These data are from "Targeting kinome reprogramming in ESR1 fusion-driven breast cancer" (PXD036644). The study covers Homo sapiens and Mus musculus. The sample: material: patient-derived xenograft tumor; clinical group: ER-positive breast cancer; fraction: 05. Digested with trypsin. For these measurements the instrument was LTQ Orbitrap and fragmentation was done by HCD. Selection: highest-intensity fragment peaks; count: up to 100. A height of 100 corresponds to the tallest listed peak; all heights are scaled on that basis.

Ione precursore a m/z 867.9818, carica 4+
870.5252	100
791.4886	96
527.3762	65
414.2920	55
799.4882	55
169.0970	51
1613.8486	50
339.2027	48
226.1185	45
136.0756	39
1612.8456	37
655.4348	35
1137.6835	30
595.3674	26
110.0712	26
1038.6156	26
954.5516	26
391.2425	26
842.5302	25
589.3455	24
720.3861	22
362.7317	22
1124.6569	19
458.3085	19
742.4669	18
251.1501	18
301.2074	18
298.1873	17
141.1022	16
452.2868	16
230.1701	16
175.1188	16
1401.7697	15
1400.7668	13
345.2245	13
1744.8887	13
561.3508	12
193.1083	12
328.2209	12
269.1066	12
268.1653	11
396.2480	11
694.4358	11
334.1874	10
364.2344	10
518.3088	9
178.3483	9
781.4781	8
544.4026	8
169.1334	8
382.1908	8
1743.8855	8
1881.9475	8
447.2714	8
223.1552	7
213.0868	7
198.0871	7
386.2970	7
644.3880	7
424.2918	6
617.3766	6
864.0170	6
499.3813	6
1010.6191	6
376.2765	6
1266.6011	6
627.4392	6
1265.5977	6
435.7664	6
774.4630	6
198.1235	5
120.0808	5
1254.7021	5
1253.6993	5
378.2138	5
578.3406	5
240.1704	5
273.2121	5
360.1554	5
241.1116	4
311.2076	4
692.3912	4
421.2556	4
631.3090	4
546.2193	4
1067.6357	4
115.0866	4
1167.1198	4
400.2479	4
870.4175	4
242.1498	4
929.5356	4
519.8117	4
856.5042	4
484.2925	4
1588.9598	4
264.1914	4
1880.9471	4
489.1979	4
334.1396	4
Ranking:
  (+229.16)-ALLQSGAPAVPQLLHMPDFEGLYPVHLAVR (confidence 0.99)
Elemental formula: C158[13C]4H255N40[15N]O41S; Calculated mass: 3467.8954 Da; Backbone bonds with an ion: 23 of 29; Source protein: Nuclear factor NF-kappa-B p100 subunit (NFKB2, Q00653); Species: Homo sapiens; Measured neutral mass: 3467.898 Da; Order not fixed by the main ion series: P8-A9, P11-L14, P17-D18, A28-V29
Marked peaks: y1+ (175.12) | y3+ (345.22) | y4+ (458.31) | y5+ (595.37) | y5++ (298.19) | y6+ (694.44) | y7+ (791.49) | y7++ (396.25) | y8+ (954.55) | y9+ (1067.64) | y10+ (1124.66) | y11+ (1253.70) | y12+ (1400.77) | y14+ (1612.85) | y15+ (1743.89) | y16+ (1880.95) | b1+ (301.21) | b2+ (414.29) | b3+ (527.38) | b4+ (655.43) | b5+ (742.47) | b6+ (799.49) | b7+ (870.53) | b9+ (1038.62) | b10+ (1137.68) | b14+ (1588.96) | y5-NH3+ (578.34) | y7-NH3+ (774.46) | b6-H2O+ (781.48) | a1+ (273.21) | a2+ (386.30) | a3+ (499.38) | a4+ (627.44) | a7+ (842.53) | a9+ (1010.62) | internal AP-CO (141.10) | internal AP (169.10) | internal PQ-CO (198.12) | internal PD (213.09) | internal LH-CO (223.16) | internal PQ (226.12) | internal HM-CO (241.11) | internal LQ (242.15) | internal LH (251.15) | internal PAV (268.17) | internal HM (269.11) | internal FEG (334.14) | internal PVH (334.19) | internal PQL (339.20) | internal PDF (360.16) | internal LLH (364.23) | internal LHM (382.19) | internal VHLA (421.26) | internal PVHL (447.27) | internal PQLL (452.29) | internal PDFE (489.20) | internal PVHLA (518.31) | internal PDFEG (546.22) | internal PQLLH (589.35) | internal PVHLAV (617.38) | internal PQLLHM (720.39) | imm. H (110.07) | imm. F (120.08) | imm. Y (136.08) | whole tag (230.17) | y11+ isotope (1254.70) | y12+ isotope (1401.77) | y14+ isotope (1613.85) | y15+ isotope (1744.89) | y16+ isotope (1881.95)